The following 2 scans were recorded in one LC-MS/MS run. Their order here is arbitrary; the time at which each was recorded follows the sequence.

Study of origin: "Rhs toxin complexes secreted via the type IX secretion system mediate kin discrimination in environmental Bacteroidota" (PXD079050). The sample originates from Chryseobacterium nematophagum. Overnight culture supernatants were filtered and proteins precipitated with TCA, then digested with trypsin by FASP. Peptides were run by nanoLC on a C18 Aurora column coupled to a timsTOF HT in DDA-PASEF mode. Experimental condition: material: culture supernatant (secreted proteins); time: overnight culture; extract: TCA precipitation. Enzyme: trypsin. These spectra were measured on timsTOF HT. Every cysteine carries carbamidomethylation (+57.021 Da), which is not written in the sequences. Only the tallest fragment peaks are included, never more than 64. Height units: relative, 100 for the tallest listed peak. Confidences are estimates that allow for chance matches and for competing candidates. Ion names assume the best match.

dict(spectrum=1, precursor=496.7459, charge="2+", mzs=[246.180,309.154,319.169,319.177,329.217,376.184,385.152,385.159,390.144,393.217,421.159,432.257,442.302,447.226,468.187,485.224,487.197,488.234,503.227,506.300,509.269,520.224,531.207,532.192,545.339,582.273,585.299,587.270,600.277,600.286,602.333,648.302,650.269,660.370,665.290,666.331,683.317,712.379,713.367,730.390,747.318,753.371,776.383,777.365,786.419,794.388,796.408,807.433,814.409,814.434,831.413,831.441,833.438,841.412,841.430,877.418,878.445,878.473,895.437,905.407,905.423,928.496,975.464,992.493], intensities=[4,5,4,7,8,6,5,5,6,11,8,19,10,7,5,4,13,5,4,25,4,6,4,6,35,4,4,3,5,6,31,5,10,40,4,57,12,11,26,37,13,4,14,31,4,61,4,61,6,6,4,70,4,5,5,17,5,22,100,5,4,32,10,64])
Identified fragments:
246.180,y2
393.217,y3
506.300,y4
666.331,y5
794.388,y6
895.437,y7
487.197,b4
600.277,b5
747.318,b6
329.217,y3-64
442.302,y4-64
602.333,y5-64
730.390,y6-64
777.365,y6-17
831.441,y7-64
877.418,y7-18
309.154,b3-18
582.273,b5-18
683.317,b6-64
488.234,p-17^2+
992.493,p
390.144,int TQC
421.159,int CLM[Oxidation]
503.227,int TQCL
520.224,int CLM[Oxidation]V
Peptide candidates:
* PTQCLM[Oxidation]VK, 99%
Elution time: 47.4 minutes

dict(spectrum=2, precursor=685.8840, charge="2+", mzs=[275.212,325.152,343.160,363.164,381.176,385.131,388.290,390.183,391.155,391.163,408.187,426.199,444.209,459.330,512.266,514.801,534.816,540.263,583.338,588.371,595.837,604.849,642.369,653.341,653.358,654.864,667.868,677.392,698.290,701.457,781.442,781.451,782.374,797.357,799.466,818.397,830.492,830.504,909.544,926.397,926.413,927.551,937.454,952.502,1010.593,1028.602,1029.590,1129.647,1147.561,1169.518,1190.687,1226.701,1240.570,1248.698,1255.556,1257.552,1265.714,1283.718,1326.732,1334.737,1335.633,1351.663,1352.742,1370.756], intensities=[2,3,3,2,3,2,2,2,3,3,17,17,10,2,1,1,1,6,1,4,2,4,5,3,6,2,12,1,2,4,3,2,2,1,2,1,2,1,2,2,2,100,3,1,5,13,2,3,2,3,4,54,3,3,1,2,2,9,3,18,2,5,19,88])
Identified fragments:
275.212,y2
388.290,y3
459.330,y4
588.371,y5
701.457,y6
830.504,y7
927.551,y8
1028.602,y9
514.801,y9^2+
1129.647,y10
1226.701,y11
1283.718,y12
642.369,y12^2+
343.160,b4
444.209,b5
909.544,y8-18
1010.593,y9-18
604.849,y11-18^2+
1265.714,y12-18
325.152,b4-18
426.199,b5-18
1370.756,p
540.263,int PEIEA
Peptide candidates:
* SGPTTPEIEALKK, 99%
Elution time: 28.2 minutes